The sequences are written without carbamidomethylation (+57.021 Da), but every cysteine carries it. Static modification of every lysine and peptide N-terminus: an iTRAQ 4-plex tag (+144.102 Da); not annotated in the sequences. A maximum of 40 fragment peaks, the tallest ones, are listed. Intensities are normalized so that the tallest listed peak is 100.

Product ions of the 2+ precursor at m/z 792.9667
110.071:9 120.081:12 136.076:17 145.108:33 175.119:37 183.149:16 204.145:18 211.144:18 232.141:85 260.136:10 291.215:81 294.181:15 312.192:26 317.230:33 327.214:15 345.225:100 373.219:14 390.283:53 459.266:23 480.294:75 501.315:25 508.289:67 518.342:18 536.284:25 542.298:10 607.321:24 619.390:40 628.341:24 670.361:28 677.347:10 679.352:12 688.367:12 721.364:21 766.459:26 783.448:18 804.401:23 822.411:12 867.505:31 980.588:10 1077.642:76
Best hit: SLYPLTFTQVK
How sure: almost certain, 99%
Formula: C70[13C]6H121N15[15N]2O19
Monoisotopic mass: 1583.9167 Da
Backbone bonds with an ion: 10 of 10
Peaks accounted for:
120.081 → imm(F)
136.076 → imm(Y)
145.108 → cleaved tag
183.149 → PL-CO internal
204.145 → a1+
211.144 → PL internal
232.141 → b1+
291.215 → y1+
294.181 → PLT-H2O internal
312.192 → PLT internal
317.230 → a2+
327.214 → b2-H2O+
345.225 → b2+
390.283 → y2+
480.294 → a3+
501.315 → y3-NH3+
508.289 → b3+
518.342 → y3+
619.390 → y4+
688.367 → PLTFTQ internal
766.459 → y5+
867.505 → y6+
980.588 → y7+
1077.642 → y8+

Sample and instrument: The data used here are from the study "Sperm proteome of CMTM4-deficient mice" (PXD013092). Sampled organism(s): Mus musculus. Recorded for this sample: material: sperm; itraq mix: Cmtm4 knockout and wild type. Proteins were subjected to digestion with trypsin. Spectrometer: Q Exactive.